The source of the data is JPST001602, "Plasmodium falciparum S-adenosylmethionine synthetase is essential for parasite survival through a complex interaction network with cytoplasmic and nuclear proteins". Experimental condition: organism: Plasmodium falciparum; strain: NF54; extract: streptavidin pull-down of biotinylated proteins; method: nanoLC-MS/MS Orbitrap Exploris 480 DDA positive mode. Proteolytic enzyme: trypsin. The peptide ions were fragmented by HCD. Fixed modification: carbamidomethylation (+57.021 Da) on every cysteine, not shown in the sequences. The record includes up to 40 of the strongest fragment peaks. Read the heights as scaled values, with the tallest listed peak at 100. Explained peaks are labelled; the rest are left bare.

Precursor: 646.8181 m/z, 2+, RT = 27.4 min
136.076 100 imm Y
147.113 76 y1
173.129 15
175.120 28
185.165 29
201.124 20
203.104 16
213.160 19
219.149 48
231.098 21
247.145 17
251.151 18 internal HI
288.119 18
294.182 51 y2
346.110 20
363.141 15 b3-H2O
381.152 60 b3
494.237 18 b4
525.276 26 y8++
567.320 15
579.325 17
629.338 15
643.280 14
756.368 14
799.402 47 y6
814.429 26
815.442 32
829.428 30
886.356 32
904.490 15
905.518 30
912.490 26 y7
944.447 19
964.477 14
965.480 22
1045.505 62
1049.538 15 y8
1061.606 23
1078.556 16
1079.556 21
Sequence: DQHIYNDIFK
Estimated confidence: 99%
Close rivals: none
Modified residues: none | Elemental formula: C59H85N15O18 | Share of listed intensity explained: 40% | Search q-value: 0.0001 | Observed mass: 1291.622 Da | Residues whose order the peaks leave open: D1-Q2, Y5-I8